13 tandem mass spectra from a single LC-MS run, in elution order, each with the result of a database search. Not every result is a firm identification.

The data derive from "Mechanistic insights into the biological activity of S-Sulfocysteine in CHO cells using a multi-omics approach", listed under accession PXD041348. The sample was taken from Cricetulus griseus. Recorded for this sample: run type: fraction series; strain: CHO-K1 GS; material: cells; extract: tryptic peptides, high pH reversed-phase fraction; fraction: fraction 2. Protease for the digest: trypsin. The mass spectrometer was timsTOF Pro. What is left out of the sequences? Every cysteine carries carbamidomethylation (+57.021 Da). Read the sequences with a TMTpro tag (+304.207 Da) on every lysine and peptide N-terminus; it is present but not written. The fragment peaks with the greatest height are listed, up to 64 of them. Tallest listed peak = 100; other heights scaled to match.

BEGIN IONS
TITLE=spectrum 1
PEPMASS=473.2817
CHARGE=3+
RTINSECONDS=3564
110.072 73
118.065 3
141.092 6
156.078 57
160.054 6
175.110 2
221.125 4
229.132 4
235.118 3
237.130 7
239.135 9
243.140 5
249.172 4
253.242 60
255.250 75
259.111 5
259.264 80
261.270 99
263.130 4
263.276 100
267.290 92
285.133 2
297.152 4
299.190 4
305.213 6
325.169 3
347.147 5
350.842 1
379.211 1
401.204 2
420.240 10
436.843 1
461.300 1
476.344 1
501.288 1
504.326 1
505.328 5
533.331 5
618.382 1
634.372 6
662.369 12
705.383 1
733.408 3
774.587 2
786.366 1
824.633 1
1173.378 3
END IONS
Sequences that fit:
  DLEAKPH	65%
  another sequence or form	35%
Neutral mass: 1416.823 Da
Identified fragments: {"156.08": "y(1)", "420.24": "b(1)", "533.33": "b(2)", "662.37": "b(3)", "733.41": "b(4)", "235.12": "y(2)-H2O", "505.33": "a(2)", "634.37": "a(3)", "110.07": "H immonium", "305.21": "cleaved tag"}

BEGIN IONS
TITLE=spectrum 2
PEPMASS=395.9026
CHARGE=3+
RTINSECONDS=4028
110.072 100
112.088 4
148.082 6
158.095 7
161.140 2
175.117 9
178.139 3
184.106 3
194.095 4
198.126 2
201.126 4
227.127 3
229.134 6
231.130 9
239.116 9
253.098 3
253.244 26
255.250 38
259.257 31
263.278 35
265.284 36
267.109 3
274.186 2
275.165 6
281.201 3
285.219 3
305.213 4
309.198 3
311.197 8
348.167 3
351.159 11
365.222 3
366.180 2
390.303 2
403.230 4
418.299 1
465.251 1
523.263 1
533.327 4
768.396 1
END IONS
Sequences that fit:
  IDIHEVR	60%
  another sequence or form	40%
Neutral mass: 1184.686 Da
Identified fragments: {"175.12": "y(1)", "274.19": "y(2)", "403.23": "y(3)", "768.40": "y(6)", "418.30": "b(1)", "533.33": "b(2)", "158.10": "y(1)-NH3", "523.26": "y(4)-NH3", "390.30": "a(1)", "110.07": "H immonium", "112.09": "R-NH3 immonium", "305.21": "cleaved tag"}

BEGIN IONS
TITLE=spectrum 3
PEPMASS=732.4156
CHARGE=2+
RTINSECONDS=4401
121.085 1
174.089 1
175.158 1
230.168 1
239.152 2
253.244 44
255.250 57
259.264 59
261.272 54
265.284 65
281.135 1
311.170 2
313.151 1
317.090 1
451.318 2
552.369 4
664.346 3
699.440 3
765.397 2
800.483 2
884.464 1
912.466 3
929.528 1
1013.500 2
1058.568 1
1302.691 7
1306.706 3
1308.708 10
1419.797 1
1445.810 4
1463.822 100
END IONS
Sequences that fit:
  TEETFTK	90%
Calculated monoisotopic mass: 1462.8165 Da; Share of listed intensity explained: 28%; Neutral mass: 1462.817 Da
Identified fragments: {"451.32": "y(1)", "552.37": "y(2)", "699.44": "y(3)", "800.48": "y(4)", "929.53": "y(5)", "1058.57": "y(6)", "664.35": "b(3)", "765.40": "b(4)", "912.47": "b(5)", "1013.50": "b(6)", "884.46": "a(5)", "1463.82": "precursor"}

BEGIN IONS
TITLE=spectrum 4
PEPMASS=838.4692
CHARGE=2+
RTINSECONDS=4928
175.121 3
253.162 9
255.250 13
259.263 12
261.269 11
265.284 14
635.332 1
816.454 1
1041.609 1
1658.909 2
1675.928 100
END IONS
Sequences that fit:
  TNDTVIGGTLPQR	60%
  another sequence or form	40%
Neutral mass: 1674.924 Da
Identified fragments: {"175.12": "y(1)", "1041.61": "y(10)", "635.33": "b(3)", "1675.93": "precursor"}

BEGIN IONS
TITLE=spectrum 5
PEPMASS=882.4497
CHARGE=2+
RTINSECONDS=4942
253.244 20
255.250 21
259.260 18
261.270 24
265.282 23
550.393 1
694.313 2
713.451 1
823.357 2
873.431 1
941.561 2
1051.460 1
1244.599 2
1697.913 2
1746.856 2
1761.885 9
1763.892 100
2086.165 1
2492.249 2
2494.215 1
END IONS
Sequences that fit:
  NCDEPMYVK	80%
  another sequence or form	20%
Neutral mass: 1762.885 Da
Identified fragments: {"550.39": "y(2)", "713.45": "y(3)", "941.56": "y(5)", "694.31": "b(3)", "823.36": "b(4)", "1051.46": "b(6)", "873.43": "precursor-H2O++", "1763.89": "precursor"}

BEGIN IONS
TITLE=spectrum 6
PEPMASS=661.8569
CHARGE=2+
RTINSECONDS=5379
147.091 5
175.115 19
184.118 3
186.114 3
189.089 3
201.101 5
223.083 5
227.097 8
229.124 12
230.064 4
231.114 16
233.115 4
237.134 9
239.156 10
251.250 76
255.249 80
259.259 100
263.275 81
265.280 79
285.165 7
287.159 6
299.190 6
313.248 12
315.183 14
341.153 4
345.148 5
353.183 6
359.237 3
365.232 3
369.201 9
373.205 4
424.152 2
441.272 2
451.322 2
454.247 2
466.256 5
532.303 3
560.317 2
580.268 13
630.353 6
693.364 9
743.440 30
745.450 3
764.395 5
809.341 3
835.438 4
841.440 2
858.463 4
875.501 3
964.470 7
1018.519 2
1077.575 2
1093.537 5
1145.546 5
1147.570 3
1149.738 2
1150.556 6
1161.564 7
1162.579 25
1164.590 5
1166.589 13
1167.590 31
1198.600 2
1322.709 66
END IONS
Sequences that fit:
  CDIAAELAR	90%
Calculated monoisotopic mass: 1321.6985 Da; Share of listed intensity explained: 17%; Neutral mass: 1321.699 Da
Identified fragments: {"359.24": "y(3)", "630.35": "y(6)", "743.44": "y(7)", "858.46": "y(8)", "580.27": "b(2)", "693.36": "b(3)", "764.40": "b(4)", "835.44": "b(5)", "964.47": "b(6)", "1077.58": "b(7)", "841.44": "y(8)-NH3", "1322.71": "precursor"}

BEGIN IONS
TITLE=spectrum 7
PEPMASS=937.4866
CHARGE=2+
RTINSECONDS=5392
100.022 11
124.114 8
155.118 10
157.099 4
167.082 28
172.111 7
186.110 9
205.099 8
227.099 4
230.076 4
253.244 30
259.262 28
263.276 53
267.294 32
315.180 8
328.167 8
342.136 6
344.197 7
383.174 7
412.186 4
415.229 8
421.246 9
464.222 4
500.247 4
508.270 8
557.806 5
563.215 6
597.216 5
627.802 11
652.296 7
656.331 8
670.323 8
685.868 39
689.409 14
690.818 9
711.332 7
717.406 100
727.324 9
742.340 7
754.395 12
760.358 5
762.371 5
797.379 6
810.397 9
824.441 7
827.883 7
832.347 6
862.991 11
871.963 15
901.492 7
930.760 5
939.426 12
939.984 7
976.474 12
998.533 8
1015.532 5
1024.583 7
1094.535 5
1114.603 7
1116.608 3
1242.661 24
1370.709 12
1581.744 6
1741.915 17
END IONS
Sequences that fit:
  DSPLPSNVQQGSNIN	99%
Calculated monoisotopic mass: 1872.9502 Da; Share of listed intensity explained: 26%; Neutral mass: 1872.959 Da
Identified fragments: {"760.36": "y(7)", "717.41": "b(4)", "901.49": "b(6)", "1015.53": "b(7)", "1114.60": "b(8)", "1242.66": "b(9)", "1370.71": "b(10)", "1741.92": "b(14)", "742.34": "y(7)-H2O", "689.41": "a(4)"}

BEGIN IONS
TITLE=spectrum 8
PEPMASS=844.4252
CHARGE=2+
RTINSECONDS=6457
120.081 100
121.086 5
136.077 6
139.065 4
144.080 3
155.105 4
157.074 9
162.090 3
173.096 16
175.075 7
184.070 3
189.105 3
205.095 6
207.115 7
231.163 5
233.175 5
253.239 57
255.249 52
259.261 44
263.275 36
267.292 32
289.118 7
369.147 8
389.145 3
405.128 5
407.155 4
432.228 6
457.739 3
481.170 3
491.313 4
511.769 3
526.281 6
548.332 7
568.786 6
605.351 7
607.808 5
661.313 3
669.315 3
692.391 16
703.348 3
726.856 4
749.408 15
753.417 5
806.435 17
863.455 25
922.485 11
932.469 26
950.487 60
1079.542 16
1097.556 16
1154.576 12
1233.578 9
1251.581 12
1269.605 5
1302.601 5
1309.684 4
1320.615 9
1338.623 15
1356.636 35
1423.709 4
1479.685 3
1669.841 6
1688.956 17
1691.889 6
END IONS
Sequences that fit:
  SVGGSGGGSFGDSLVT	99%
Calculated monoisotopic mass: 1686.8385 Da; Share of listed intensity explained: 45%; Source protein: Prelamin-A/C (Lmna, A0A9J7J7R1); Location: 677-692; Neutral mass: 1686.836 Da
Identified fragments: {"491.31": "b(2)", "548.33": "b(3)", "692.39": "b(5)", "749.41": "b(6)", "806.44": "b(7)", "863.46": "b(8)", "950.49": "b(9)", "1097.56": "b(10)", "1154.58": "b(11)", "1269.61": "b(12)", "1356.64": "b(13)", "932.47": "b(9)-H2O", "1079.54": "b(10)-H2O", "1338.62": "b(13)-H2O", "407.16": "internal-SFGD", "120.08": "F immonium", "121.09": "F immonium M+1"}

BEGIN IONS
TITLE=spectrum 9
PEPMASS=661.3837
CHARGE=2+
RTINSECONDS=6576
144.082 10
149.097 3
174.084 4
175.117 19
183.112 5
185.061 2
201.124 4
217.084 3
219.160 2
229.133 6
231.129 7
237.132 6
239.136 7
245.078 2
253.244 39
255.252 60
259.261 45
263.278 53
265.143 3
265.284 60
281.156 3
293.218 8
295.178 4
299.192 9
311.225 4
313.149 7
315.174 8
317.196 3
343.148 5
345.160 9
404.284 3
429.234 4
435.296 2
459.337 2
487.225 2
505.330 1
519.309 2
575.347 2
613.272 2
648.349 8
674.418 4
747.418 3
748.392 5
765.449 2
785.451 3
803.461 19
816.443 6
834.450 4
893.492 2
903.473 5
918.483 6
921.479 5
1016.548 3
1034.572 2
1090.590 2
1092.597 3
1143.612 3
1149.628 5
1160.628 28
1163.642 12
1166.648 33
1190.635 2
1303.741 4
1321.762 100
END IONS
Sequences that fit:
  VDEVSSLIR	90%
Calculated monoisotopic mass: 1320.7574 Da; Share of listed intensity explained: 28%; Neutral mass: 1320.753 Da
Identified fragments: {"175.12": "y(1)", "575.35": "y(5)", "674.42": "y(6)", "803.46": "y(7)", "918.48": "y(8)", "404.28": "b(1)", "519.31": "b(2)", "648.35": "b(3)", "747.42": "b(4)", "834.45": "b(5)", "921.48": "b(6)", "1034.57": "b(7)", "785.45": "y(7)-H2O", "816.44": "b(5)-H2O", "903.47": "b(6)-H2O", "1016.55": "b(7)-H2O", "893.49": "a(6)", "1321.76": "precursor"}

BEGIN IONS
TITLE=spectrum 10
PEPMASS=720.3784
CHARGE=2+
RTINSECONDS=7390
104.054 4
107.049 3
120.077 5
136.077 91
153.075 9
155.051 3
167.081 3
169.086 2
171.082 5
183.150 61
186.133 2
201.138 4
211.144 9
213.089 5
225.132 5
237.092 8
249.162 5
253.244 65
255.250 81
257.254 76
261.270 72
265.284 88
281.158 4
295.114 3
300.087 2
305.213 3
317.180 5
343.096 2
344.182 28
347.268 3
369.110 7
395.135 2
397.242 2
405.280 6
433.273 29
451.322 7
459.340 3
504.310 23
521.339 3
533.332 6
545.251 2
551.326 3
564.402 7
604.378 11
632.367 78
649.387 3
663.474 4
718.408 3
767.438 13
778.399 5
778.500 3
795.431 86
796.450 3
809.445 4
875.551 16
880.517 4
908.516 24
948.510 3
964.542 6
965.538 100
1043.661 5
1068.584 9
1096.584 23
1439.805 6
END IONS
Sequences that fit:
  QAQYLGMPID	99%
Calculated monoisotopic mass: 1438.7451 Da; Share of listed intensity explained: 52%; Source protein: Adenosylhomocysteinase (Ahcy, G3HAN8); Location: 413-422; Neutral mass: 1438.742 Da
Identified fragments: {"344.18": "y(3)", "433.27": "b(1)", "504.31": "b(2)", "632.37": "b(3)", "795.43": "b(4)", "908.52": "b(5)", "965.54": "b(6)", "1096.58": "b(7)", "778.40": "b(4)-NH3", "948.51": "b(6)-NH3", "405.28": "a(1)", "604.38": "a(3)", "767.44": "a(4)", "880.52": "a(5)", "1068.58": "a(7)", "183.15": "internal-PI-CO", "211.14": "internal-PI", "104.05": "M immonium", "136.08": "Y immonium", "305.21": "cleaved tag"}

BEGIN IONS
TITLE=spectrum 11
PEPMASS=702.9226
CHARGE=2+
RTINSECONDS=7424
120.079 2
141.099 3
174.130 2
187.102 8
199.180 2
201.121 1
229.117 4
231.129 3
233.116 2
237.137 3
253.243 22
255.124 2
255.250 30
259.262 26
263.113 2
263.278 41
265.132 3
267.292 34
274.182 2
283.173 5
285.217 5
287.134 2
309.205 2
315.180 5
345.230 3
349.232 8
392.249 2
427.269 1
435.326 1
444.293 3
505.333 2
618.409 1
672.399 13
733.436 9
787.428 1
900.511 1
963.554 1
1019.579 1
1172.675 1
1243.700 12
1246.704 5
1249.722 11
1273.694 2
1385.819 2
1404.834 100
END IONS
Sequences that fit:
  SIIDVEGIVR	85%
  another sequence or form	15%
Calculated monoisotopic mass: 1403.8309 Da; Share of listed intensity explained: 34%; Neutral mass: 1403.831 Da
Identified fragments: {"274.18": "y(2)", "444.29": "y(4)", "672.40": "y(6)", "787.43": "y(7)", "900.51": "y(8)", "392.25": "b(1)", "505.33": "b(2)", "618.41": "b(3)", "733.44": "b(4)", "427.27": "y(4)-NH3", "1404.83": "precursor"}

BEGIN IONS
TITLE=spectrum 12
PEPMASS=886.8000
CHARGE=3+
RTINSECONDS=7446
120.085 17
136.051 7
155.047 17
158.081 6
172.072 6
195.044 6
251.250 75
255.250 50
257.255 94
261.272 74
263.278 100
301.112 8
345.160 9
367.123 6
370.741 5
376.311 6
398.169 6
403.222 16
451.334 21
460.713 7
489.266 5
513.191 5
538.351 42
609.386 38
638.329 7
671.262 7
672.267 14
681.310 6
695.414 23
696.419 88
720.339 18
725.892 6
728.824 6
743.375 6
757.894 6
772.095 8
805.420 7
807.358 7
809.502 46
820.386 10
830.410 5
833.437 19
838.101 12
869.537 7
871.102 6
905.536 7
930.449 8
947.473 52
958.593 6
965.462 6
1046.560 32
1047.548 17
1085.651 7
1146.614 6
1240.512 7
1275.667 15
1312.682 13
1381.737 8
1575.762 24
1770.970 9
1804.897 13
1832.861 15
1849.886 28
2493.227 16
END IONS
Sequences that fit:
  GEDNINVVEGNEQFISASK	90%
Calculated monoisotopic mass: 2657.3794 Da; Share of listed intensity explained: 30%; Source protein: Serine protease 1 (PRSS1, P00760); Location: 74-92; Neutral mass: 2657.378 Da
Identified fragments: {"538.35": "y(2)", "609.39": "y(3)", "696.42": "y(4)", "809.50": "y(5)", "720.34": "b(4)", "833.44": "b(5)", "947.47": "b(6)", "1849.89": "b(14)", "930.45": "b(6)-NH3", "1832.86": "b(14)-NH3", "301.11": "internal-EGN"}

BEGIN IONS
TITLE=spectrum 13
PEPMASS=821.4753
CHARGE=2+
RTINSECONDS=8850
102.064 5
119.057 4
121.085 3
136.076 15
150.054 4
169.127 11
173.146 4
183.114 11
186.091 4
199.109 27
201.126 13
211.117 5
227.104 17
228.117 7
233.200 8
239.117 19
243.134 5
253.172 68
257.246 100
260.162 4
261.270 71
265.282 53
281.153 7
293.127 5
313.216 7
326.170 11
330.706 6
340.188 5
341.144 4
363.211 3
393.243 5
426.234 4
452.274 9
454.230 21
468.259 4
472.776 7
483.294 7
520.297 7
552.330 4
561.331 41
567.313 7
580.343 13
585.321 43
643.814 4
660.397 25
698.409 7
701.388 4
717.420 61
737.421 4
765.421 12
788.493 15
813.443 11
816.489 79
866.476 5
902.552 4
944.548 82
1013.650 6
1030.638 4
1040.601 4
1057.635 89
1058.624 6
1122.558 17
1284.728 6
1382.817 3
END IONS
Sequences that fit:
  AGQVGVQLPEVQL	99%
Calculated monoisotopic mass: 1640.9422 Da; Share of listed intensity explained: 44%; Source protein: Protein AHNAK2 isoform X2 (Ahnak2, A0A9J7FZR3); Neutral mass: 1640.936 Da
Identified fragments: {"260.16": "y(2)", "585.32": "y(5)", "698.41": "y(6)", "561.33": "b(3)", "660.40": "b(4)", "717.42": "b(5)", "816.49": "b(6)", "944.55": "b(7)", "1057.64": "b(8)", "243.13": "y(2)-NH3", "567.31": "y(5)-H2O", "1040.60": "b(8)-NH3", "788.49": "a(6)", "326.17": "internal-PEV", "340.19": "internal-LPE", "454.23": "internal-PEVQ"}